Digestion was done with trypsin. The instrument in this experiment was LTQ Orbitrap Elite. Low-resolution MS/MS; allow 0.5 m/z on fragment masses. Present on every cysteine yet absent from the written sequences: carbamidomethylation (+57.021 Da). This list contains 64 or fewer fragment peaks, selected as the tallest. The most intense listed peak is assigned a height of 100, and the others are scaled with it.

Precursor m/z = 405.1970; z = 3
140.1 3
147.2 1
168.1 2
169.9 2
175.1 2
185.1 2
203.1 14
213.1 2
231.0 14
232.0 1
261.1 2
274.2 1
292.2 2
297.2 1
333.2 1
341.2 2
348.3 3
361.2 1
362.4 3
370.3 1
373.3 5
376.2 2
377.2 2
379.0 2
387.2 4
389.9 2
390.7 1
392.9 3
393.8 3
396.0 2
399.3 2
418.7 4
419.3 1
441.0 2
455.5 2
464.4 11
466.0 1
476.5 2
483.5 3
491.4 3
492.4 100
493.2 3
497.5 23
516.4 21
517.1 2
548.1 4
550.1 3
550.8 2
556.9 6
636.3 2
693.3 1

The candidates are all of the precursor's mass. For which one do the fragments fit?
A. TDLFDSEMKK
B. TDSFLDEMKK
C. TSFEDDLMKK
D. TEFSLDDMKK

TEFSLDDMKK (D).

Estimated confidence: near certain
Explained peaks: y4(2+) 261.1, y7(2+) 418.7, y8(2+) 492.4, y9(2+) 556.9, b2 231.0, a2 203.1, precursor-H2O(3+) 399.3